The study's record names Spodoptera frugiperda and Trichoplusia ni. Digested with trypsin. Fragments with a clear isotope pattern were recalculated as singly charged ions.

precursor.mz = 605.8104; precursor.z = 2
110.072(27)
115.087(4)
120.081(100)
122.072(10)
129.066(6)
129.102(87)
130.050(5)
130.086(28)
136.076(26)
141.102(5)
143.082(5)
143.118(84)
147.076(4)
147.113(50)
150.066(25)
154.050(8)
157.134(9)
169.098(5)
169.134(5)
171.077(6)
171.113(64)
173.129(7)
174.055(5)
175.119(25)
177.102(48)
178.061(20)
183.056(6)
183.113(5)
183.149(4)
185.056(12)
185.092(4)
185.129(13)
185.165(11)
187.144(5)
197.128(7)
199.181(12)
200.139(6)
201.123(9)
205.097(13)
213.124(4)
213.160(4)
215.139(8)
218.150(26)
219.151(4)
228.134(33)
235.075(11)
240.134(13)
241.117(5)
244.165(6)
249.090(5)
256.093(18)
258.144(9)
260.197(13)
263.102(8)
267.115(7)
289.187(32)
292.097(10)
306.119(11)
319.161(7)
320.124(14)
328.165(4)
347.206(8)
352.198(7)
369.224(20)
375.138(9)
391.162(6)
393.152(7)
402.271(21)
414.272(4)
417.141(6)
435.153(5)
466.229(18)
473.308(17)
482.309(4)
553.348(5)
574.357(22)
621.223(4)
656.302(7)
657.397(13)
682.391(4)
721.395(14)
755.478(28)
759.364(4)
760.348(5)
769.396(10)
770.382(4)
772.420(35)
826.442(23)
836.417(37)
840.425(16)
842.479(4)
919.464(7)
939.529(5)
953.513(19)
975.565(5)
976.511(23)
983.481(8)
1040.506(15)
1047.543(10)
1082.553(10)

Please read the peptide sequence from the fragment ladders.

The neutral mass of the precursor (m/z 605.8104, 2+) is 1209.606 Da.

y ions: C-terminus first, starting mass water plus a proton (19.018):
y1 147.113: +128.095 = K
y2 218.150: +71.037 = A
y3 289.187: +71.037 = A
y4 402.271: +113.084 = L/I
y5 473.308: +71.037 = A
y6 574.357: +101.049 = T
y7 721.395: +147.038 = M(+15.99)
y8 836.417: +115.022 = D
y9 983.481: +147.064 = F
y10 1040.506: +57.025 = G
Taking the last y ion from MH+ leaves 170.11 = possibly A + V, or G + L/I (order not shown)

Series: b; read from: N-terminus; start: a proton (1.007):
b2 171.113: +170.106 = possibly A + V, or G + L/I (order not shown)
b3 228.134: +57.021 = G

Together the steps give [170.106 Da]GFDM[Oxidation]TALAAK, with each open stretch written as its mass. L = Leu or Ile.

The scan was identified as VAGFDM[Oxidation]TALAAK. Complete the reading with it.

170.106 = VA (calculated 170.106)
The whole peptide comes to 1209.606 Da, against 1209.606 measured.

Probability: 99%
What each peak is:
imm(F)	120.08
y1-18	129.10
y1-17	130.09
a2	143.12
y1	147.11
b2	171.11
a3	200.14
y2-17	201.12
y2	218.15
y2 13C	219.15
b3	228.13
y3	289.19
internal GFD	320.12
y7-18^2	352.20
internal AGFD	391.16
y4	402.27
internal DM[Oxidation]TA	435.15
y5	473.31
y6	574.36
y7-64	657.40
y7	721.40
y8-64	772.42
y8	836.42
y10-64	976.51
y9	983.48
y10	1040.51
y11-64	1047.54